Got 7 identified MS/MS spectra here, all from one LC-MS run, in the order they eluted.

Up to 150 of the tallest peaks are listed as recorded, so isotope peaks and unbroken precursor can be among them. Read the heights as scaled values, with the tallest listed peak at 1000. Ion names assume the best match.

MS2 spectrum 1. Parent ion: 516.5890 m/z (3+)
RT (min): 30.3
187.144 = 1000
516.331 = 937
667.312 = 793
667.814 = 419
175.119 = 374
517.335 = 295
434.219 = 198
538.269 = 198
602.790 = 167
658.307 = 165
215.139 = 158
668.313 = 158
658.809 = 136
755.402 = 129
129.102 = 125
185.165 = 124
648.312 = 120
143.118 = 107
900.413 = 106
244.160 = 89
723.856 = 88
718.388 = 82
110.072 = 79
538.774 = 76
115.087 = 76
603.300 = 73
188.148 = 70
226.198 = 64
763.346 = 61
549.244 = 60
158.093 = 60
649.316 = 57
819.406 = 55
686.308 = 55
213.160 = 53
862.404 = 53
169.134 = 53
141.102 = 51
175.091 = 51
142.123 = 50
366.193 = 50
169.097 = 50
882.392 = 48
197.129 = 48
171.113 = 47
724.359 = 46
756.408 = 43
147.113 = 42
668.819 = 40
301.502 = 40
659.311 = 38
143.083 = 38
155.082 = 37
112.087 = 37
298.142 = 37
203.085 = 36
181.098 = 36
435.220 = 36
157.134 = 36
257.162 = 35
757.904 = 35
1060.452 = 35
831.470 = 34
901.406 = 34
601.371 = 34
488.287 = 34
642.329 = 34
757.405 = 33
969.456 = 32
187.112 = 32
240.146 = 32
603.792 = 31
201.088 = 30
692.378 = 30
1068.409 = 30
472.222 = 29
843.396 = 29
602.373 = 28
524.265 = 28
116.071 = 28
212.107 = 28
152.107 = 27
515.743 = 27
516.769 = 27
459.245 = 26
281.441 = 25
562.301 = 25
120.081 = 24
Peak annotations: 175.119 y1; 434.219 y3; 549.244 y4; 648.312 y5; 763.346 y6; 862.404 y7; 538.269 y9 2+; 602.790 y10 2+; 667.312 y11 2+; 723.856 y12 2+; 215.139 b2; 158.093 y1-NH3; 257.162 y2-NH3; 658.307 y11-H2O 2+; 197.129 b2-H2O; 187.144 a2; 112.087 R-NH3 immonium; 188.148 a2 M+1; 435.220 y3 M+1; 538.774 y9 2+ M+1; 649.316 y5 M+1; 658.809 y11-H2O 2+ M+1; 659.311 y11-H2O 2+ M+2; 667.814 y11 2+ M+1; 668.313 y11 2+ M+2; 668.819 y11 2+ M+3; 724.359 y12 2+ M+1
Leading candidate: TLEEGRVDVDC(+57.02)VR
Probability: 0.99
Molecular formula: C62H106N20O24S

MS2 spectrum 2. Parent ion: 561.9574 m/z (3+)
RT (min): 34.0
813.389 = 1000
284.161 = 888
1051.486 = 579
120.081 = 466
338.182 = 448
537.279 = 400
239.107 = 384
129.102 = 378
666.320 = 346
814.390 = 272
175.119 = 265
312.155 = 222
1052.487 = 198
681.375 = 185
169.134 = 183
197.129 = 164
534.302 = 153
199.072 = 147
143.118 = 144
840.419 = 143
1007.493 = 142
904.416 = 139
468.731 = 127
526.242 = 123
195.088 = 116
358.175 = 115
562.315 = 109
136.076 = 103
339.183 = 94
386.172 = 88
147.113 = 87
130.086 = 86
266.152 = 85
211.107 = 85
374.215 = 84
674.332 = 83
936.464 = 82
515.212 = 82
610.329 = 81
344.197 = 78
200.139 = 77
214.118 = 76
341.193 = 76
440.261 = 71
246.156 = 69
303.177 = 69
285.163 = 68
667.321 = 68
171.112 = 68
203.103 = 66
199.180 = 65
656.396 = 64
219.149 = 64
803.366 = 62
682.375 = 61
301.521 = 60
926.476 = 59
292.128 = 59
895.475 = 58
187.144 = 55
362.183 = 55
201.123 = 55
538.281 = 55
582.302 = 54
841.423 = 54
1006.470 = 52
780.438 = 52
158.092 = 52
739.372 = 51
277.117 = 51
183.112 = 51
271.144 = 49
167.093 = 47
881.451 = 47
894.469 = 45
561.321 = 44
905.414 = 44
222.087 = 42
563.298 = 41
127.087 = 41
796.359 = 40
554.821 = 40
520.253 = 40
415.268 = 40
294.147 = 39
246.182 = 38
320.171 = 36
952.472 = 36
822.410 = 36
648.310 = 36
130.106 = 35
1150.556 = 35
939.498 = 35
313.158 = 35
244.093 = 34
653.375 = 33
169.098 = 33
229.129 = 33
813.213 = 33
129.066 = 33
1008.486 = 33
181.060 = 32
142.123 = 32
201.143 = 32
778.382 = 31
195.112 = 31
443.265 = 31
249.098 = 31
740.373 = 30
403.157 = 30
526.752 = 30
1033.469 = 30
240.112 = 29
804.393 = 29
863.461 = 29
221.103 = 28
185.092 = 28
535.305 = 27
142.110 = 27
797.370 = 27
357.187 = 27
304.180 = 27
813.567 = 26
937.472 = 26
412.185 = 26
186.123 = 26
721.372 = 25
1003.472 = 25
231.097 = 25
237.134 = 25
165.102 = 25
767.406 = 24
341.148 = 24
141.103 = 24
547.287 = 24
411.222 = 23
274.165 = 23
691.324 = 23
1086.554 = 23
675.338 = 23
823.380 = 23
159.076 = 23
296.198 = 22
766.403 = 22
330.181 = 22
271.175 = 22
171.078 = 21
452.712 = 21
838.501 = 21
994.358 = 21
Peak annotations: 147.113 y1; 341.193 y3; 440.261 y4; 294.147 y5 2+; 674.332 y6; 803.366 y7; 904.416 y8; 452.712 y8 2+; 1003.472 y9; 1150.556 y10; 338.182 b3; 534.302 b5; 681.375 b6; 780.438 b7; 129.102 y1-H2O; 130.086 y1-NH3; 610.329 y6-CH4SO; 739.372 y7-CH4SO; 840.419 y8-CH4SO; 1086.554 y10-CH4SO; 221.103 b2-H2O; 320.171 b3-H2O; 653.375 a6; 120.081 F immonium; 130.106 y1-H2O M+1; 339.183 b3 M+1; 535.305 b5 M+1; 675.338 y6 M+1; 682.375 b6 M+1; 740.373 y7-CH4SO M+1; 841.423 y8-CH4SO M+1; 905.414 y8 M+1
Leading candidate: THVPVFVTESM(+15.99)VGHK
Probability: 0.99
Molecular formula: C75H118N20O22S

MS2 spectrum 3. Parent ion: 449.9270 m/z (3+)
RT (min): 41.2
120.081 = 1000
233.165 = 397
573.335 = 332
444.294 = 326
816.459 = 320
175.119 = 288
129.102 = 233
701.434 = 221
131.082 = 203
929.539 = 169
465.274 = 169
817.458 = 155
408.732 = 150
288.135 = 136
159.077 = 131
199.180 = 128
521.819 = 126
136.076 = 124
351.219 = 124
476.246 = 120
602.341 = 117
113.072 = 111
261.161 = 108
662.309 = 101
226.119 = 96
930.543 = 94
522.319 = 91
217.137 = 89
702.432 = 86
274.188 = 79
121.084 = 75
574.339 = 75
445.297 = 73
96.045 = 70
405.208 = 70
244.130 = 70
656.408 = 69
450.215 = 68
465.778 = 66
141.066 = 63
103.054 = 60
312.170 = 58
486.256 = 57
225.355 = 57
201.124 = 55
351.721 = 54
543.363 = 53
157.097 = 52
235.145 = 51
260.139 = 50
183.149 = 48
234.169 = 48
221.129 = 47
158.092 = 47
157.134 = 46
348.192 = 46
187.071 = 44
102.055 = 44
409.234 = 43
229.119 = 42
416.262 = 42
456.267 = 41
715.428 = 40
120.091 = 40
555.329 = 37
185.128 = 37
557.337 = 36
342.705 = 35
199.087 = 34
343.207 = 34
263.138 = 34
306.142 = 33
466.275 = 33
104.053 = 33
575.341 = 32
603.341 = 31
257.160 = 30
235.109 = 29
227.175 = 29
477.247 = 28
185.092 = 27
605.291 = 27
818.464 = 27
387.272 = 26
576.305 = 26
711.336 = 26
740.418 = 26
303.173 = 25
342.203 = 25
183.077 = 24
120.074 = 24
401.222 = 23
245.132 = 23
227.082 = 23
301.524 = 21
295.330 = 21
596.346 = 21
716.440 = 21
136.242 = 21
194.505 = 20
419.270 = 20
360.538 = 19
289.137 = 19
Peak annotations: 175.119 y1; 274.188 y2; 387.272 y3; 444.294 y4; 573.335 y5; 701.434 y6; 351.219 y6 2+; 816.459 y7; 408.732 y7 2+; 929.539 y8; 465.274 y8 2+; 521.819 y9 2+; 159.077 b2; 306.142 b3; 158.092 y1-NH3; 257.160 y2-NH3; 555.329 y5-H2O; 342.705 y6-NH3 2+; 456.267 y8-H2O 2+; 141.066 b2-H2O; 288.135 b3-H2O; 401.222 b4-H2O; 131.082 a2; 187.071 internal-EG; 199.180 internal-II-CO; 201.124 internal-ID-CO; 227.175 internal-II; 229.119 internal-ID; 233.165 internal-FI-CO; 244.130 internal-DK; 261.161 internal-FI; 342.203 internal-IID; 486.256 internal-IDKE; 102.055 E immonium; 120.081 F immonium; 121.084 F immonium M+1; 234.169 internal-FI-CO M+1; 245.132 internal-DK M+1; 289.137 b3-H2O M+1; 351.721 y6 2+ M+1; 409.234 y7 2+ M+1; 445.297 y4 M+1; 465.778 y8 2+ M+1; 522.319 y9 2+ M+1; 574.339 y5 M+1; 575.341 y5 M+2; 702.432 y6 M+1; 817.458 y7 M+1; 818.464 y7 M+2; 930.543 y8 M+1
Leading candidate: GTFIIDKEGIVR
Probability: 0.99
Molecular formula: C61H102N16O18

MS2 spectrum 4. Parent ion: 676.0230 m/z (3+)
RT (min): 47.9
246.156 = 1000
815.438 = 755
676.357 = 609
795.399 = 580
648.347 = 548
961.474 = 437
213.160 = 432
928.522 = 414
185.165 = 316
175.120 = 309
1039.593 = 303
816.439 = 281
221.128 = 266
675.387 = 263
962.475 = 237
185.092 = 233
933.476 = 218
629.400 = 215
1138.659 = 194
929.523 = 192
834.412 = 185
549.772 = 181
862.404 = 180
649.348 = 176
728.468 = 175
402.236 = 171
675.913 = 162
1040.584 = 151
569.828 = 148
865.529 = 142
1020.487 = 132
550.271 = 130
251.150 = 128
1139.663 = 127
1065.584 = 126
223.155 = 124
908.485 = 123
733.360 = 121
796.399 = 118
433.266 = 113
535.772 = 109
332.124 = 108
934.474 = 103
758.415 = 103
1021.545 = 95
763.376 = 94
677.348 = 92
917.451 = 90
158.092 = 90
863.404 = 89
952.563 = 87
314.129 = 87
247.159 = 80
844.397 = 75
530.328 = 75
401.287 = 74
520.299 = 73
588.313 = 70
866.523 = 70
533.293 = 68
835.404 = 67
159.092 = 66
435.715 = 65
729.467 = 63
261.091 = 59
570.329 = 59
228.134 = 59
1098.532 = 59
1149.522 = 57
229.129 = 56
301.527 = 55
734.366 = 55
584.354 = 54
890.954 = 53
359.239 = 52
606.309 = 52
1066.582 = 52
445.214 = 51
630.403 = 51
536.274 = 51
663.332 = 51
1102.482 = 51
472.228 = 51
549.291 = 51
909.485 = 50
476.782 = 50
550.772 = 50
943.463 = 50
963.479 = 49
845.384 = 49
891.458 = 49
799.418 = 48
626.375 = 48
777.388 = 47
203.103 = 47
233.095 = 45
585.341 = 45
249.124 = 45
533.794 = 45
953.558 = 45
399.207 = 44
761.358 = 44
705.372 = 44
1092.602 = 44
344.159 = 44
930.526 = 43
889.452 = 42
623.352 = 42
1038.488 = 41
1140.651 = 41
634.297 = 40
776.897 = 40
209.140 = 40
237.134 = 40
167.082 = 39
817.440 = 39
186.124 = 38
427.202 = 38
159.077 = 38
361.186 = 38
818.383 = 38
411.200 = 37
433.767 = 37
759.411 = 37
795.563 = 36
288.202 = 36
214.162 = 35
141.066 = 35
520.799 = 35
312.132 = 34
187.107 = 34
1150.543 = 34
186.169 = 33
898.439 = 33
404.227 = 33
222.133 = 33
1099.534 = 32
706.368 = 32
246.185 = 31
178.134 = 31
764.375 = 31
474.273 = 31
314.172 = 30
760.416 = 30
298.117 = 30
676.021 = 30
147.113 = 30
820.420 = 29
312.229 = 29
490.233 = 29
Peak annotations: 175.120 y1; 246.156 y2; 361.186 y3; 588.313 y5; 758.415 y7; 815.438 y8; 928.522 y9; 1065.584 y10; 533.293 y10 2+; 761.358 b6; 862.404 b7; 961.474 b8; 1098.532 b9; 549.772 b9 2+; 606.309 b10 2+; 663.332 b12 2+; 776.897 b14 2+; 890.954 b16 2+; 158.092 y1-NH3; 229.129 y2-NH3; 344.159 y3-NH3; 844.397 b7-H2O; 845.384 b7-NH3; 943.463 b8-H2O; 733.360 a6; 834.412 a7; 933.476 a8; 676.021 prec 3+; 228.134 internal-LGG; 247.159 y2 M+1; 533.794 y10 2+ M+1; 550.271 b9 2+ M+1; 550.772 b9 2+ M+2; 734.366 a6 M+1; 816.439 y8 M+1; 817.440 y8 M+2; 863.404 b7 M+1; 891.458 b16 2+ M+1; 929.523 y9 M+1; 930.526 y9 M+2; 934.474 a8 M+1; 962.475 b8 M+1; 963.479 b8 M+2; 1066.582 y10 M+1; 1099.534 b9 M+1
Leading candidate: IDDRFNTVHLGGLNLDAR
Probability: 0.99
Molecular formula: C87H140N28O28
Likely co-fragmented peptide: VLVSSHVVELLR, 2+, precursor 675.91. Ions: 213.160 b2; 288.202 y2; 312.229 b3; 401.287 y3; 530.328 y4; 623.352 b6; 629.400 y5; 728.468 y6; 865.529 y7; 952.563 y8; 1039.593 y9; 1138.659 y10

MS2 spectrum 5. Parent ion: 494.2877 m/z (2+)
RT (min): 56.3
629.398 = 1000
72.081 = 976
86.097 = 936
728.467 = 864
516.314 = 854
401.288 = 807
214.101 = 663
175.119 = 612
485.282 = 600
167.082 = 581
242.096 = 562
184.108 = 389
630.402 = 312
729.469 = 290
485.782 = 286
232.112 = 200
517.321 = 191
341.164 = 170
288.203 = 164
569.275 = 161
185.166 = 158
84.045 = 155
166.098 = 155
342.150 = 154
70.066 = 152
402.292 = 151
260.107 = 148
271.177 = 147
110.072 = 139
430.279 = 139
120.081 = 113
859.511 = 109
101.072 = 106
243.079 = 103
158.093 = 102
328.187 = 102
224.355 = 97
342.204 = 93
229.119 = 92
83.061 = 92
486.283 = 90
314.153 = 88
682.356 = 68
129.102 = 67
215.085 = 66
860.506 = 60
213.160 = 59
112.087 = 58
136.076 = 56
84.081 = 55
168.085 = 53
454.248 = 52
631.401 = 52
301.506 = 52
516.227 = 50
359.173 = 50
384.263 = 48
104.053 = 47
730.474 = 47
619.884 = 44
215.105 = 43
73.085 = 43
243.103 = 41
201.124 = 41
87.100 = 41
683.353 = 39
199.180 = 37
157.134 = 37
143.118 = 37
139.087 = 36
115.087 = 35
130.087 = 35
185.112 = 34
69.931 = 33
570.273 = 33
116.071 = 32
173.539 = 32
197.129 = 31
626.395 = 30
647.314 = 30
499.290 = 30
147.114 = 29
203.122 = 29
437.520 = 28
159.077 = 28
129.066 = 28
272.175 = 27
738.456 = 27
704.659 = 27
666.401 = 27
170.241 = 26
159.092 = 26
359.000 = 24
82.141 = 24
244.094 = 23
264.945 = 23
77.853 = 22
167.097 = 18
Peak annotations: 175.119 y1; 288.203 y2; 401.288 y3; 516.314 y4; 629.398 y5; 728.467 y6; 859.511 y7; 260.107 b2; 359.173 b3; 158.093 y1-NH3; 271.177 y2-NH3; 384.263 y3-NH3; 499.290 y4-NH3; 242.096 b2-H2O; 243.079 b2-NH3; 341.164 b3-H2O; 342.150 b3-NH3; 454.248 b4-H2O; 569.275 b5-H2O; 682.356 b6-H2O; 101.072 a1; 232.112 a2; 485.282 prec-H2O 2+; 185.166 internal-VL-CO; 201.124 internal-LD-CO; 213.160 internal-VL; 229.119 internal-LD; 328.187 internal-VLD; 342.204 internal-LDL; 72.081 V immonium; 84.045 Q-NH3 immonium; 86.097 L/I immonium; 104.053 M immonium; 112.087 R-NH3 immonium; 73.085 V immonium M+1; 87.100 L/I immonium M+1; 402.292 y3 M+1; 485.782 prec-H2O 2+ M+1; 486.283 prec-H2O 2+ M+2; 517.321 y4 M+1; 570.273 b5-H2O M+1; 630.402 y5 M+1; 631.401 y5 M+2; 683.353 b6-H2O M+1; 729.469 y6 M+1; 730.474 y6 M+2
Leading candidate: QMVLDLLR
Probability: 0.99
Molecular formula: C43H78N12O12S

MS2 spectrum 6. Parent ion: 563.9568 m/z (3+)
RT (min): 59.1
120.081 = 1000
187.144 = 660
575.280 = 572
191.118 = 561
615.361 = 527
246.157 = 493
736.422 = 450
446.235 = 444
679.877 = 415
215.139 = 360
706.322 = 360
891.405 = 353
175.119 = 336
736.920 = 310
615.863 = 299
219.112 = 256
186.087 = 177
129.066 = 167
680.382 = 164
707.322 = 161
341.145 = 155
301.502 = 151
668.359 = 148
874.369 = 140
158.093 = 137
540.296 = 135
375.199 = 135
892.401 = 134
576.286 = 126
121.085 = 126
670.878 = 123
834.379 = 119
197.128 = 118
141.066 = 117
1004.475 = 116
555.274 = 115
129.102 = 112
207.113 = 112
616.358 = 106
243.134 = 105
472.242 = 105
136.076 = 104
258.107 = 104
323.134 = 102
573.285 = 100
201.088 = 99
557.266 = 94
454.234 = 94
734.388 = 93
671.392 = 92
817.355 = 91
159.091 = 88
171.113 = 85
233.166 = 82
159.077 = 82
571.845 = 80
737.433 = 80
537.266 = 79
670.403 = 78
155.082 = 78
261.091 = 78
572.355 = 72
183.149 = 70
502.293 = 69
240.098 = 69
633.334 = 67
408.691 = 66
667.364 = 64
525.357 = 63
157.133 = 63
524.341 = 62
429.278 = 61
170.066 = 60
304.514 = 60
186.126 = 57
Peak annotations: 175.119 y1; 246.157 y2; 375.199 y3; 446.235 y4; 575.280 y5; 706.322 y6; 834.379 y7; 891.405 y8; 1004.475 y9; 215.139 b2; 472.242 b4; 573.285 b5; 158.093 y1-NH3; 557.266 y5-H2O; 817.355 y7-NH3; 408.691 y7-H2O 2+; 874.369 y8-NH3; 197.128 b2-H2O; 454.234 b4-H2O; 555.274 b5-H2O; 668.359 b6-H2O; 187.144 a2; 171.113 internal-LG; 186.087 internal-GQ; 201.088 internal-EA; 240.098 internal-EQ-H2O; 243.134 internal-IE; 258.107 internal-EQ; 261.091 internal-ME; 576.286 y5 M+1; 707.322 y6 M+1; 892.401 y8 M+1
Leading candidate: TIEQTLLGQMEAEAR
Probability: 0.99
Molecular formula: C70H120N20O26S

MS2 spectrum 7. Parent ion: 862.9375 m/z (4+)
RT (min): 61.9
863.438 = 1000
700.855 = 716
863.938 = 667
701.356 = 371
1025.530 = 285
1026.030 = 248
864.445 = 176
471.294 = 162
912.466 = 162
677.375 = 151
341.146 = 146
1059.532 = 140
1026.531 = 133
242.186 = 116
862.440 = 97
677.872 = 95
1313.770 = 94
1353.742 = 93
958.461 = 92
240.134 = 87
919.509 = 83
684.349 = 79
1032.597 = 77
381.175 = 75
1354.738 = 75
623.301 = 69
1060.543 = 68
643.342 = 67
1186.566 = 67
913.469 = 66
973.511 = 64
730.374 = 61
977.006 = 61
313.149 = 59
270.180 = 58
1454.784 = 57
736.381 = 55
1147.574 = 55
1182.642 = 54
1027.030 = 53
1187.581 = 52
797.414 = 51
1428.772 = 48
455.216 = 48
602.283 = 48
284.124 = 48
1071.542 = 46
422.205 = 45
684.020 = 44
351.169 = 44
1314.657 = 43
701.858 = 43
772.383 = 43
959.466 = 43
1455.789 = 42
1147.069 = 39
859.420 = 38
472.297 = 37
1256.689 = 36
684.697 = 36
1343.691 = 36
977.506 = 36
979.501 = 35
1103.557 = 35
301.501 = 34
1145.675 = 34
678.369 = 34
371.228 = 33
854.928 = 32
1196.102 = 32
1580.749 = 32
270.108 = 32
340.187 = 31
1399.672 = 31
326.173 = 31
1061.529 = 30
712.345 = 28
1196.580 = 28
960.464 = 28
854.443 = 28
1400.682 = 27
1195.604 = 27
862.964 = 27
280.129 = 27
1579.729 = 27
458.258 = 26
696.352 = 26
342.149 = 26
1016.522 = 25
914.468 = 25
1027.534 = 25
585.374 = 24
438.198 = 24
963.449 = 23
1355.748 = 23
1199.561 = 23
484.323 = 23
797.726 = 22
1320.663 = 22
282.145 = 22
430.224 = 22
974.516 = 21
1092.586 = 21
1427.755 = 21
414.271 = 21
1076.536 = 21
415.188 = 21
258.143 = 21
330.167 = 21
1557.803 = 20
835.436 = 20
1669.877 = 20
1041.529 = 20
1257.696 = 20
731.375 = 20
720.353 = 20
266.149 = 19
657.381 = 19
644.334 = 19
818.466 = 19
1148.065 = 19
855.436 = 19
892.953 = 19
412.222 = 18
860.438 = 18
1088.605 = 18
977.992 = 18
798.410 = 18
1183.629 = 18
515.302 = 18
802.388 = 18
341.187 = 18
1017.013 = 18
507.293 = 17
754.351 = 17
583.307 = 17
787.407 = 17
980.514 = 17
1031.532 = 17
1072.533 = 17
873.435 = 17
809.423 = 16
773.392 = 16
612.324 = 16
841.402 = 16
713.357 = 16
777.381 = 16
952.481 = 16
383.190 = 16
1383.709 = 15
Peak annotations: 414.271 y4; 471.294 y5; 643.342 y7; 772.383 y8; 958.461 y9; 1071.542 y10; 1186.566 y11; 1314.657 y12; 1427.755 y13; 1669.877 y15; 835.436 y15 2+; 892.953 y16 2+; 977.006 y18 2+; 1025.530 y19 2+; 684.020 y19 3+; 1147.069 y22 2+; 1195.604 y23 2+; 797.414 y23 3+; 330.167 b3; 458.258 b4; 684.349 b6; 912.466 b8; 1059.532 b9; 1399.672 b13; 1016.522 y19-H2O 2+; 1041.529 b9-H2O; 1196.580 b11-NH3; 266.149 internal-PPA; 270.108 internal-DGP; 284.124 internal-GEP; 340.187 internal-PEI; 341.146 internal-PGGE; 371.228 internal-IEK; 381.175 internal-GEPP; 438.198 internal-PGGEP; 455.216 internal-PEID; 602.283 internal-PEIDF; 623.301 internal-PPADLE; 342.149 internal-PGGE M+1; 472.297 y5 M+1; 773.392 y8 M+1; 913.469 b8 M+1; 914.468 b8 M+2; 959.466 y9 M+1; 960.464 y9 M+2; 977.506 y18 2+ M+1; 1026.030 y19 2+ M+1; 1026.531 y19 2+ M+2; 1027.030 y19 2+ M+3; 1060.543 b9 M+1; 1147.574 y22 2+ M+1; 1196.102 y23 2+ M+1; 1400.682 b13 M+1
Leading candidate: SIEKPEIDFPGGEPPADLEIKDIWEGDGPVAK
Probability: 0.99
Molecular formula: C156H238N36O52

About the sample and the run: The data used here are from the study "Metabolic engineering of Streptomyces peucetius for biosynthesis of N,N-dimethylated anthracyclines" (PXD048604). Sample: Streptomyces peucetius subsp. caesius. Biomass lysed in SDS buffer, chloroform-methanol precipitation, RapiGest, DTT/iodoacetamide, trypsin digestion, StageTip C18 desalting; nanoLC (HSS T3 C18) on Q Exactive HF, positive DDA, MaxQuant LFQ. Digestion of the proteins employed trypsin. MS/MS on Q Exactive HF, fragmentation by HCD.